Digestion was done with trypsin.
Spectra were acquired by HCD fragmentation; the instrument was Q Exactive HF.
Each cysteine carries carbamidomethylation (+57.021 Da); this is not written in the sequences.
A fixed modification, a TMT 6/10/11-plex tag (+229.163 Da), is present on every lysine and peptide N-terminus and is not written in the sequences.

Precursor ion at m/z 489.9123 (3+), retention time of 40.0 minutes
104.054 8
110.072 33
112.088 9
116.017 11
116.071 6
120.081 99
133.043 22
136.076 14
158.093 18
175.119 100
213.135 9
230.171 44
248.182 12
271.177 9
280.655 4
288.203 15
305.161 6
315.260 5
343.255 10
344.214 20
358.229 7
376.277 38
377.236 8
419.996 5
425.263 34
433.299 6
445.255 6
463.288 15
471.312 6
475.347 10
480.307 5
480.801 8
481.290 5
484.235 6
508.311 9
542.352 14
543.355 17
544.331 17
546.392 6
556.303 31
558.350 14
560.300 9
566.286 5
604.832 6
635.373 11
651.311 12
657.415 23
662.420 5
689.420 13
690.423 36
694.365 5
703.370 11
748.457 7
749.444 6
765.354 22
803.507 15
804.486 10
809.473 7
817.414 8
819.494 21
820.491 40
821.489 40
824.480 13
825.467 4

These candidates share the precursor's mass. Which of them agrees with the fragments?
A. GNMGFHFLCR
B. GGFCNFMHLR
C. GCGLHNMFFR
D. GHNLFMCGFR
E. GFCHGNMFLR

B: GGFCNFMHLR. Matched b and y ions per candidate: 1 for A, 10 for B, 1 for C, 1 for D and 2 for E.

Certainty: high
Fragment ions: M immonium (104.054), H immonium (110.072), R-NH3 immonium (112.088), F immonium (120.081), C(cam) immonium (133.043), y1-NH3+ (158.093), y1+ (175.119), y3++ (213.135), whole tag (230.171), y2-NH3+ (271.177), y2+ (288.203), b2+ (344.214), y3+ (425.263), a3+ (463.288), precursor-NH3+++ (484.235), y4+ (556.303), b4+ (651.311), y5+ (703.370), b5+ (765.354), y6+ (817.414)